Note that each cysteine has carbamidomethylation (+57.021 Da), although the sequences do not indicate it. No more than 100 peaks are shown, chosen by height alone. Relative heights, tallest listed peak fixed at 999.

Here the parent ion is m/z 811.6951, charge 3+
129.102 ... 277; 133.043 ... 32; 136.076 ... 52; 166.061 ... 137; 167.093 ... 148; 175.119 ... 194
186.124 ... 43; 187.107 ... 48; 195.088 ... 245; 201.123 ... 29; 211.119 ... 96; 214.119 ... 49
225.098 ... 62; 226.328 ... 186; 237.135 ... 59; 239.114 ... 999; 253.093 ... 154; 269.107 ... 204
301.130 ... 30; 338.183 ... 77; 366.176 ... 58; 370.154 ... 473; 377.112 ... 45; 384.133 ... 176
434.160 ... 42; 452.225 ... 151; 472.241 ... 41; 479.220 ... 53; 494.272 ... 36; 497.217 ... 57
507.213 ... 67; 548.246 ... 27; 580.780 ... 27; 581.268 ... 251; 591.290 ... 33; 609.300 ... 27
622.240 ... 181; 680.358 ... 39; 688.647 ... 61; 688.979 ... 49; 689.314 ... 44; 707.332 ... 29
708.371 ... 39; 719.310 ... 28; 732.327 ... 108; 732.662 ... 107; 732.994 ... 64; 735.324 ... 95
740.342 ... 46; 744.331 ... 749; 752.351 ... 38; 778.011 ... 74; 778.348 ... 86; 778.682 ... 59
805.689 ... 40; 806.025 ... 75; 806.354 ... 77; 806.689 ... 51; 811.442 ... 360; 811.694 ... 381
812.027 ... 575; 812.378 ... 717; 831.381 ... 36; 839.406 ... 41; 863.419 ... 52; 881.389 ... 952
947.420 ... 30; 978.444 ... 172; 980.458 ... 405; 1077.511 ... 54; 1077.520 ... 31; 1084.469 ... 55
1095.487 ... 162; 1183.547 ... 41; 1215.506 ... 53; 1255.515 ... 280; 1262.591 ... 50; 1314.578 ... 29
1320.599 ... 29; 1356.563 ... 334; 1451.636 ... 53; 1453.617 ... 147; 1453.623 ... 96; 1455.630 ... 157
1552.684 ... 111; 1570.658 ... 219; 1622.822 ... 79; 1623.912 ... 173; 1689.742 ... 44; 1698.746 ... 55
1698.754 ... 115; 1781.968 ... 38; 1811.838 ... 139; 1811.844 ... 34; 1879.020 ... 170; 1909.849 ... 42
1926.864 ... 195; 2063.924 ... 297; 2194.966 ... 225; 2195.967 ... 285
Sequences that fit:
1. THMHDLKDVTCDVHYENYR	0.99
Modified residues: only the fixed ones | Theoretical neutral mass: 2432.0638 Da | Mass error: -0.1 ppm | Share of listed intensity explained: 75% | Backbone bonds with an ion: 18 of 18 | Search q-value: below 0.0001 | Measured neutral mass: 2432.063 Da | Residues the ladder does not order: none
Peak identities:
m/z 133.043: immonium C(cam)
m/z 136.076: immonium Y
m/z 175.119: y1
m/z 201.123: VT internal
m/z 211.119: a2
m/z 225.098: HD-CO internal
m/z 237.135: VH internal
m/z 239.114: b2
m/z 253.093: HD internal
m/z 269.107: HM internal
m/z 301.130: HY internal
m/z 338.183: y2
m/z 366.176: HDL internal
m/z 370.154: b3
m/z 377.112: TCD internal
m/z 384.133: MHD internal
m/z 452.225: y3
m/z 472.241: DLKD internal
m/z 479.220: a4
m/z 494.272: HDLK internal
m/z 497.217: MHDL internal
m/z 507.213: b4
m/z 548.246: y8++
m/z 580.780: b10-H2O++
m/z 581.268: y4
m/z 622.240: b5
m/z 688.647: y16+++
m/z 688.979: y16+++ isotope
m/z 689.314: y16+++ 2nd isotope
m/z 707.332: a6
m/z 719.310: y11-H2O++
m/z 732.327: y17+++
m/z 732.662: y17+++ isotope
m/z 732.994: y17+++ 2nd isotope
m/z 735.324: b6
m/z 744.331: y5
m/z 778.011: y18+++
m/z 778.348: y18+++ isotope
m/z 778.682: y18+++ 2nd isotope
m/z 805.689: parent-H2O+++
m/z 806.025: parent-NH3+++
m/z 806.354: parent-NH3+++ isotope
m/z 806.689: parent-NH3+++ 2nd isotope
m/z 811.694: parent+++
m/z 812.027: parent+++ isotope
m/z 863.419: b7
m/z 881.389: y6
m/z 978.444: b8
m/z 980.458: y7
m/z 1077.511: b9
m/z 1095.487: y8
m/z 1255.515: y9
m/z 1356.563: y10
m/z 1453.617: b12
m/z 1455.630: y11
m/z 1552.684: b13
m/z 1570.658: y12
m/z 1689.742: b14
m/z 1698.754: y13
m/z 1811.838: y14
m/z 1909.849: y15-NH3
m/z 1926.864: y15
m/z 2063.924: y16
m/z 2194.966: y17
m/z 2195.967: y17 isotope

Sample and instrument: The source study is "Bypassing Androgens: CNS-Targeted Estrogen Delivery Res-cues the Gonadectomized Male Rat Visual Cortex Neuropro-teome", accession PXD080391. Species of origin: Rattus norvegicus. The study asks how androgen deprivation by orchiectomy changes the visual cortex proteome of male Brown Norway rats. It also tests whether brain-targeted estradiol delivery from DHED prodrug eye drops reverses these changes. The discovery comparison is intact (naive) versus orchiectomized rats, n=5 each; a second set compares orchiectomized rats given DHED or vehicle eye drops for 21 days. Recorded for this sample: strain: Brown Norway; material: visual cortex. The sample was digested using trypsin. Instrument | Orbitrap Exploris 480.